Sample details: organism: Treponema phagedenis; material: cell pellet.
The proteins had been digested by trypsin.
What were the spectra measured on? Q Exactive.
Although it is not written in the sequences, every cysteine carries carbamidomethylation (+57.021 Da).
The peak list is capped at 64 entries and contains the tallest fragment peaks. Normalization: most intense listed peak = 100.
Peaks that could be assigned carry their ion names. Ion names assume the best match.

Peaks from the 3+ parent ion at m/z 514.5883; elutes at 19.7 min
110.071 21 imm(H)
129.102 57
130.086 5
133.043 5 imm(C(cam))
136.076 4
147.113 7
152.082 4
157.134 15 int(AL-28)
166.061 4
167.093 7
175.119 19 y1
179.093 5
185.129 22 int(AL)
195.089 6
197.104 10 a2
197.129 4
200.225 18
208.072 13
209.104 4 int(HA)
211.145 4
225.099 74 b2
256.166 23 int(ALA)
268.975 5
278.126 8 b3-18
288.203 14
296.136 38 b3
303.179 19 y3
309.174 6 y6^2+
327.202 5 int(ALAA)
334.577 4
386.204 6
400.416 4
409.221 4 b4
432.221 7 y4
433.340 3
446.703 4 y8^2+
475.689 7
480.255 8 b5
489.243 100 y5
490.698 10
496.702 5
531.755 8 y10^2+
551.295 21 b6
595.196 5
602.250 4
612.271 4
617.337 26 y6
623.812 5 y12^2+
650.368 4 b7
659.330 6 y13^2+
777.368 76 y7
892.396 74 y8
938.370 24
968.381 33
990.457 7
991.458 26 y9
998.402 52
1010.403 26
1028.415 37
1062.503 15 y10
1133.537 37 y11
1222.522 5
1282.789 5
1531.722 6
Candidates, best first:
1) SHALAAVDCKGEGAR, probability 0.99
Elemental formula: C62H104N22O22S; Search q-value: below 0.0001; Neutral mass: 1540.743 Da; Residues whose order the peaks leave open: S1-H2, G13-A14